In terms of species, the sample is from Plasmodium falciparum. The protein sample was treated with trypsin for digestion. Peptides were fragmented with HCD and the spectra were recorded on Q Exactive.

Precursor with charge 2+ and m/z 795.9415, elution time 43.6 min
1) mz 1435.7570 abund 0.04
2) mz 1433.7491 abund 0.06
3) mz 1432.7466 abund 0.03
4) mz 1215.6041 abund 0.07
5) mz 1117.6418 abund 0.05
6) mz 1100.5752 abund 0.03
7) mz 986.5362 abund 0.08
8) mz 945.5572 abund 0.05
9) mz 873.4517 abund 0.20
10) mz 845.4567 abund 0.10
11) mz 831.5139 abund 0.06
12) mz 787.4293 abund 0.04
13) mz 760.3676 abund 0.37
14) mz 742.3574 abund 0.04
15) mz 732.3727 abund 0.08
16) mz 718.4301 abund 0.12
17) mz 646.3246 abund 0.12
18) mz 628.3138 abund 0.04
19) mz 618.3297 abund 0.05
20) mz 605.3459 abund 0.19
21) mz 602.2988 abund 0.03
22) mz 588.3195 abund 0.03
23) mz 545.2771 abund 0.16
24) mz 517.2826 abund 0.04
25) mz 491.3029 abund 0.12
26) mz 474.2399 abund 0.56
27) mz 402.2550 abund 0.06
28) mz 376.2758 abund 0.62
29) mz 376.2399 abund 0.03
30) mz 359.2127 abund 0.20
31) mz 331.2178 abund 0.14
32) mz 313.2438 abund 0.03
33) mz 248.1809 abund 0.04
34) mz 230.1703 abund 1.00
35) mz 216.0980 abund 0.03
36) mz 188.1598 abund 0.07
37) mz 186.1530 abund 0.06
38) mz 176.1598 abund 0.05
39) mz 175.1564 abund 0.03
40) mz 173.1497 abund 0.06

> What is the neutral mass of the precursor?
First m/z − 1.00728, then × 2: 1589.868 Da.

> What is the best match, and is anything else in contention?
(tmt)-EDATNLLNDK(tmt)
Confidence: very strong

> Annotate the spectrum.
216.0980 → TN internal
230.1703 → tag ion
331.2178 → a1
359.2127 → b1
376.2758 → y1
474.2399 → b2
491.3029 → y2
517.2826 → a3
545.2771 → b3
588.3195 → y3-NH3
605.3459 → y3
618.3297 → a4
628.3138 → b4-H2O
646.3246 → b4
718.4301 → y4
732.3727 → a5
742.3574 → b5-H2O
760.3676 → b5
787.4293 → parent-NH3^2
831.5139 → y5
845.4567 → a6
873.4517 → b6
945.5572 → y6
986.5362 → b7
1100.5752 → b8
1117.6418 → y8
1215.6041 → b9

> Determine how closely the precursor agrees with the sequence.
From the calculated m/z, 795.9406, an error of +1.1 ppm follows.

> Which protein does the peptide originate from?
Endoplasmin, putative (PF3D7_1222300, Q8I0V4), residues 249 to 258.

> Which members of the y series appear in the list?
y1, y2, y3, y4, y5, y6 and y8.

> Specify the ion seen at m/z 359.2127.
The peak at m/z 359.2127 belongs to b1, i.e. the first residue (E), charge 1+.